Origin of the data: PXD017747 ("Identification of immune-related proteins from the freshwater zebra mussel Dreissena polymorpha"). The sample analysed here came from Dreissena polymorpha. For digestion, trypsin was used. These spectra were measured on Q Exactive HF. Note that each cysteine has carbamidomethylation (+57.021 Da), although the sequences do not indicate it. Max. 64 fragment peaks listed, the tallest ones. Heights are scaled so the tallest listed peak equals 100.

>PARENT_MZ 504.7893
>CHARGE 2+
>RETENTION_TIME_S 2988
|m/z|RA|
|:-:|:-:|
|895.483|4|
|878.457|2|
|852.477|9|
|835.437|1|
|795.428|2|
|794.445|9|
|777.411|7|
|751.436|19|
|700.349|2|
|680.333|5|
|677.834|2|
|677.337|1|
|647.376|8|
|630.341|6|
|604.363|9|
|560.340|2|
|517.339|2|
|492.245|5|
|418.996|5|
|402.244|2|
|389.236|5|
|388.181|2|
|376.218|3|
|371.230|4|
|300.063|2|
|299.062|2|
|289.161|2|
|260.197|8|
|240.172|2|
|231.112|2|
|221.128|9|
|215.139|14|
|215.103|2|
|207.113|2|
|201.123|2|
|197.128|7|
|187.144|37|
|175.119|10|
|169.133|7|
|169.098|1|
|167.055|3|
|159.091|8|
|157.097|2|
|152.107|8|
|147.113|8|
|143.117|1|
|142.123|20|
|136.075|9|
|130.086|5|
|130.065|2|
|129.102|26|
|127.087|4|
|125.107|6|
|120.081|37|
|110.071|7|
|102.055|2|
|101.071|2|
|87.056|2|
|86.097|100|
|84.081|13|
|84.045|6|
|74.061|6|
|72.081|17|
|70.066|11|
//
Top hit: LTFSK(carb)ELK - probable
PTMs: carbamylation on K5
Monoisotopic mass: 1007.5651 Da
Precursor error: -1.1 ppm
Matched intensity: 60%
Bond coverage: 7 of 7
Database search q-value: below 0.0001
Protein: Uncharacterized protein (DPMN_105051, A0A9D4H8V6)
Species: Dreissena polymorpha
Observed mass: 1007.564 Da
Residues the ladder does not order: none
Identified fragments:
ion	m/z
Imm-L/I	86.097
Imm-F	120.081
a2	187.144
y1-H2O	129.102
b2	215.139
Imm-K-NH3	84.081
y6	794.445
y1	147.113
y5	647.376
y2	260.197
b2-H2O	197.128
y6-NH3	777.411
Imm-T	74.061
Imm-E-H2O	84.045
y5-NH3	630.341
y3	389.236
y1-NH3	130.086
y7	895.483
y3-H2O	371.230
y7-NH3	878.457
int SK(carb)E	388.181
Imm-E	102.055
y4	560.340